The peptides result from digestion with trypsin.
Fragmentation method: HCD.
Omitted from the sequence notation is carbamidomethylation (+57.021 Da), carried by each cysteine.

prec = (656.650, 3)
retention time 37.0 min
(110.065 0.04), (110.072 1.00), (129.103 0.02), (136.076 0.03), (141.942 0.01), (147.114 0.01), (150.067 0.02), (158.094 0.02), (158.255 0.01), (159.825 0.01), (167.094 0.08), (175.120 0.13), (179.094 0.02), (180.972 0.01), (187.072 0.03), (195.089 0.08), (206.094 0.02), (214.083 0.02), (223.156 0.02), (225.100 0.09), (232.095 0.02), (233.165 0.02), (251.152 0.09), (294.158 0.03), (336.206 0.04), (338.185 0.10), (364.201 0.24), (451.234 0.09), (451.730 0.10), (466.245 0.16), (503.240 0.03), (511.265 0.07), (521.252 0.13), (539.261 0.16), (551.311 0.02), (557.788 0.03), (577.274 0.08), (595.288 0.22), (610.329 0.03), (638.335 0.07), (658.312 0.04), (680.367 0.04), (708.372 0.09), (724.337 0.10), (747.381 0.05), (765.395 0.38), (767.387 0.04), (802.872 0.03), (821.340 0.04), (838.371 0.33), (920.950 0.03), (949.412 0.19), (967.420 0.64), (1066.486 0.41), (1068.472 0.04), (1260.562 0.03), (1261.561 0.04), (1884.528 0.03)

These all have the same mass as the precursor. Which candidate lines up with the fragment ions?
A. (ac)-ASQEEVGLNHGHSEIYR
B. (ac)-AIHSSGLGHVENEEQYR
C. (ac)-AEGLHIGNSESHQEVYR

B
Compare the matched b and y ions: 2 for A, 15 for B and 2 for C.

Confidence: firm, 99%
Assigned peaks:
| m/z | ion |
|---|---|
| 110.072 | immonium H |
| 967.420 | y7 |
| 1066.486 | y8 |
| 765.395 | b8 |
| 838.371 | y6 |
| 364.201 | b3 |
| 595.288 | b6 |
| 949.412 | y7-H2O |
| 466.245 | y3 |
| 175.120 | y1 |
| 338.185 | y2 |
| 451.730 | b9++ |
| 724.337 | y5 |
| 225.100 | HS internal |
| 451.234 | b4 |
| 251.152 | IH internal |
| 708.372 | b7 |
| 195.089 | GH internal |
| 167.094 | GH-CO internal |
| 577.274 | b6-H2O |
| 747.381 | b8-H2O |
| 336.206 | a3 |
| 1261.561 | y10 M+1 |
| 1260.562 | y10 |
| 802.872 | y14++ |
| 294.158 | GHV internal |
| 136.076 | immonium Y |
| 223.156 | IH-CO internal |
| 214.083 | SSG-H2O internal |
| 232.095 | SSG internal |
| 158.094 | y1-NH3 |